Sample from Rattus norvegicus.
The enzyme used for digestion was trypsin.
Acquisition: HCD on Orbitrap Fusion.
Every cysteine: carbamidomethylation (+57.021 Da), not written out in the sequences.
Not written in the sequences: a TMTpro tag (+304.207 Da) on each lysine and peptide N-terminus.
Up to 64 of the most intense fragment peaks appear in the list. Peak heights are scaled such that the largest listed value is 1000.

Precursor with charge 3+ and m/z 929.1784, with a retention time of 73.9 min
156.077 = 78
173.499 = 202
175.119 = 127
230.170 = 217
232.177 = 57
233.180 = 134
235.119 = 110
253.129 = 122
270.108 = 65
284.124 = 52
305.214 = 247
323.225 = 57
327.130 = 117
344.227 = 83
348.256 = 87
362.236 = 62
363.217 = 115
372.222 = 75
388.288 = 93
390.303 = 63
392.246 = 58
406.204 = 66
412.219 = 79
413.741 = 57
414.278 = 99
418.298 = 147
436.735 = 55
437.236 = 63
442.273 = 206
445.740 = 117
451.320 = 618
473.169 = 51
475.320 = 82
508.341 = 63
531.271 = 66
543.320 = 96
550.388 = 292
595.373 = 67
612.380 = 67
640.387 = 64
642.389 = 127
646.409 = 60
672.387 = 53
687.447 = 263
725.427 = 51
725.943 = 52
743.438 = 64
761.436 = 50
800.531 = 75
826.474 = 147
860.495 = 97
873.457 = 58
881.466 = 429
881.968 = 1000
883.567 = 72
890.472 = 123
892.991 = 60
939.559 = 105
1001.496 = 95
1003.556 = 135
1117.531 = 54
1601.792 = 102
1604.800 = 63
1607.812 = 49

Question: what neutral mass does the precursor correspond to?
2784.513 Da, i.e. (m/z − 1.00728) × 3.

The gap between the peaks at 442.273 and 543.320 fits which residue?
Spacing 101.047 -> threonine (T), residue mass 101.048.

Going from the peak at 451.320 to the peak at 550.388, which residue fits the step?
Observed 99.068, residue mass 99.068, matched to valine (V).

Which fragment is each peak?
y1 = 451.320, y2 = 550.388, y3 = 687.447, y3 2+ = 344.227, y4 = 800.531, y9 2+ = 672.387, b1 = 442.273, b2 = 543.320, b3 = 642.389, b4 = 743.438, b4 2+ = 372.222, b5 = 890.472, b5 2+ = 445.740, b6 = 1003.556, y5-CH4SO = 883.567, y9-CH4SO 2+ = 640.387, b4-H2O = 725.427, b4-H2O 2+ = 363.217, b5-CH4SO = 826.474, b5-H2O 2+ = 436.735, b6-CH4SO = 939.559, a1 = 414.278, internal PGD = 270.108, internal GPE = 284.124, internal PGDG = 327.130, tag ion = 305.214

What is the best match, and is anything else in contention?
HTVTM(ox)IPGDGIGPELM(ox)LHVK (secure, 99%)

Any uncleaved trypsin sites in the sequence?
Count: 0.

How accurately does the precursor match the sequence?
The mass error is -1.1 ppm, as the calculated m/z is 929.1794.

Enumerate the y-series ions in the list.
y1, y2, y3, y4 and y9.

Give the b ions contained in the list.
b1, b2, b3, b4, b5 and b6.